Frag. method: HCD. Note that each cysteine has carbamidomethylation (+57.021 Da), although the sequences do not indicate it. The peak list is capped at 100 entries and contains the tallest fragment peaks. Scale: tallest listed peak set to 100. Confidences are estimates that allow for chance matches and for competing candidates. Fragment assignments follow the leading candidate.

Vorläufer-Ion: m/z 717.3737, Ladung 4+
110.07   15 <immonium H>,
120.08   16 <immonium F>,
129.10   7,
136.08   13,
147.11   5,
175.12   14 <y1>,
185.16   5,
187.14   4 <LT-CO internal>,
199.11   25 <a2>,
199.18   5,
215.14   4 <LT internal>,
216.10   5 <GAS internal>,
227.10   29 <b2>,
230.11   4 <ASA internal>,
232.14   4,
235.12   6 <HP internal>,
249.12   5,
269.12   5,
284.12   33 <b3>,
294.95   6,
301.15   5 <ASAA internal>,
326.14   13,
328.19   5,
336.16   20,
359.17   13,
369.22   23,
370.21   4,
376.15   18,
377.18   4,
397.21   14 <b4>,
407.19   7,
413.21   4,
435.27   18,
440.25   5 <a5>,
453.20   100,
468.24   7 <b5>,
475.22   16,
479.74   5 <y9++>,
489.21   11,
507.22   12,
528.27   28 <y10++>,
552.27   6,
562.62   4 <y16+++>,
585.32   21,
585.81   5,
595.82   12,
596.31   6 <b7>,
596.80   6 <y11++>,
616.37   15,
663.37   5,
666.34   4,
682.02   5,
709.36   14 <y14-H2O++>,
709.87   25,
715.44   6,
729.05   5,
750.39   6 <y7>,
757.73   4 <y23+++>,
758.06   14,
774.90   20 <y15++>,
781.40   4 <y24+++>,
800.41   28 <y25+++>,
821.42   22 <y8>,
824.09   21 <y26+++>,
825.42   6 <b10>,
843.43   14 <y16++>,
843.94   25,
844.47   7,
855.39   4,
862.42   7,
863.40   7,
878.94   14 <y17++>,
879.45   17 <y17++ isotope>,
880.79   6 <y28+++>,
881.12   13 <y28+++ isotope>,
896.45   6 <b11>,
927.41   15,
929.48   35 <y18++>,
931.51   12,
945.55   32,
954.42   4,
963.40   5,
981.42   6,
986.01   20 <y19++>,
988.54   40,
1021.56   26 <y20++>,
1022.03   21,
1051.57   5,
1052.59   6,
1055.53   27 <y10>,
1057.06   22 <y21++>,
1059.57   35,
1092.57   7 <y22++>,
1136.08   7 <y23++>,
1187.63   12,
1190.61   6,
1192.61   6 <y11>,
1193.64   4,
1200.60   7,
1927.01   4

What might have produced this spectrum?
1) PEGLAGASAAALTAHLGSVHPHASFQAAAR (prob. 0.99)